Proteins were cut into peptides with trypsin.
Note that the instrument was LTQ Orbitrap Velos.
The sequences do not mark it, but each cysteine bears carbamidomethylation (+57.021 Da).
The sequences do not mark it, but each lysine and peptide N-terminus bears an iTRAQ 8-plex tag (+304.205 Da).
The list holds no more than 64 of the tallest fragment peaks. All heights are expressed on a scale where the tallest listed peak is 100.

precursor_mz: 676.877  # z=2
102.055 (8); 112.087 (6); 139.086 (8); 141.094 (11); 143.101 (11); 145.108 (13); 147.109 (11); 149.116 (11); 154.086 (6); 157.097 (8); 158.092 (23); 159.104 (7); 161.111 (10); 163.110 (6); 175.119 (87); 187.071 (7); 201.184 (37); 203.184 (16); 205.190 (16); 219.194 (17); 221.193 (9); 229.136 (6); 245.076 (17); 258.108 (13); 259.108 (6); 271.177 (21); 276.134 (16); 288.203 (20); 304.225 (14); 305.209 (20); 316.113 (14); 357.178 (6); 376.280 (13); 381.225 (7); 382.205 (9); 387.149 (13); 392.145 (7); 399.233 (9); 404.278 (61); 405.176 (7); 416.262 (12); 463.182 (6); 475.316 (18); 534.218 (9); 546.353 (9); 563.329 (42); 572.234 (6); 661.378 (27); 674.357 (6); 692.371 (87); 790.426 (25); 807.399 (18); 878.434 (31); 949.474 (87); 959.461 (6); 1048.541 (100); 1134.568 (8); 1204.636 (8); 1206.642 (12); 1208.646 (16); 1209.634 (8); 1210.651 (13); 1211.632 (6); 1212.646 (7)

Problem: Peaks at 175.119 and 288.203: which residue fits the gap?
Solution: A gap of 113.084 fits leucine or isoleucine (L/I), residue mass 113.084.

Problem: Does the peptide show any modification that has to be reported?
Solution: No.

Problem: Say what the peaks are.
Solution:
102.055: imm(E)
112.087: imm(R-NH3)
158.092: y1-NH3
175.119: y1
187.071: int AD
245.076: int DE
258.108: int AAD
271.177: y2-NH3
276.134: int FQ
288.203: y2
316.113: int ADE
376.280: a1
387.149: int AADE
392.145: int DEF
399.233: y3-NH3
404.278: b1
405.176: int EFQ
416.262: y3
463.182: int ADEF
475.316: b2
546.353: b3
563.329: y4
661.378: b4
674.357: y5-H2O
692.371: y5
790.426: b5
807.399: y6
878.434: y7
949.474: y8

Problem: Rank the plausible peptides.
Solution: VAADEFQLR - 0.99

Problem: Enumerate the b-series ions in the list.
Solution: b1, b2, b3, b4 and b5.

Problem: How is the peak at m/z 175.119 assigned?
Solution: The peak at m/z 175.119 is the ion y1, which here means the last residue (R), charge 1+.

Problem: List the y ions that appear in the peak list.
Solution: y1, y2, y3, y4, y5, y6, y7 and y8.

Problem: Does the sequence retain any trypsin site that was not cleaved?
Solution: The peptide contains none.